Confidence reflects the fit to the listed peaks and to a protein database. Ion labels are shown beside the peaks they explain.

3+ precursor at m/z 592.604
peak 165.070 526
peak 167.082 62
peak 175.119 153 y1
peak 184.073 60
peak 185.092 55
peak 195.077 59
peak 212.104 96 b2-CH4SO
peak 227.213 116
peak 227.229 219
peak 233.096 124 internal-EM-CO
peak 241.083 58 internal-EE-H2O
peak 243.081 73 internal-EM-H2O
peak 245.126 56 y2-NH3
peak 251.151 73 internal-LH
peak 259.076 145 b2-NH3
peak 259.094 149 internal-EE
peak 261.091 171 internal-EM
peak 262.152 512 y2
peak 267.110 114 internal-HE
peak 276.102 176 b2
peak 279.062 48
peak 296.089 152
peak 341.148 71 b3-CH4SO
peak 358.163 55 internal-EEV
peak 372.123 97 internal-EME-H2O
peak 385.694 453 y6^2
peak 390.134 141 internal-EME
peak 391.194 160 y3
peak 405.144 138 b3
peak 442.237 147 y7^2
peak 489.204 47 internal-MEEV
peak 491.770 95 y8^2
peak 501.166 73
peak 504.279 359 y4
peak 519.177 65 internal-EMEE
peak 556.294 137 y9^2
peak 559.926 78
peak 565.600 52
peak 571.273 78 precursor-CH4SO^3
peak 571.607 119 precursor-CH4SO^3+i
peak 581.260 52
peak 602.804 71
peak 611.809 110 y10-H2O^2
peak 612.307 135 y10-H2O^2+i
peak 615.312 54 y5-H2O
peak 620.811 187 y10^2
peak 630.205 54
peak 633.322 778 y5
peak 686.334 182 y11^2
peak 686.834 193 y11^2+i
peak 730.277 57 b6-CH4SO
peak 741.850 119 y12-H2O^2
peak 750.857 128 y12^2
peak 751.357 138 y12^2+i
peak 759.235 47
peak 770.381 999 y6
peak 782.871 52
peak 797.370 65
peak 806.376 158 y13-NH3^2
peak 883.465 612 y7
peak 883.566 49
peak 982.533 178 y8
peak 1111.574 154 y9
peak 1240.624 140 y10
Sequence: M[Oxidation]QEMEEVLHELESR
ID confidence: secure
Modifications: oxidation on M1
Molecular formula: C72H118N20O28S2
Calculated monoisotopic mass: 1774.7866 Da
Matched intensity: 82%
Bonds covered: 12 of 13
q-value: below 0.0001
From protein: Myosin-9a isoform X1 (myh9a, A0A8M2BD16)
Position in protein: 914-927
Species: Danio rerio
Observed mass: 1774.790 Da

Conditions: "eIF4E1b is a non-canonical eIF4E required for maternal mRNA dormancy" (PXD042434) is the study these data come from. Sampled organism(s): Danio rerio. Anti-GFP agarose immunoprecipitation from oocyte or embryo lysates, on-bead tryptic digestion; nanoLC (PepMap C18, 120 min gradient) on Orbitrap Exploris 480 or Orbitrap Eclipse with FAIMS, data-dependent acquisition. Proteins were cut into peptides with trypsin. Precursor fragmentation: HCD.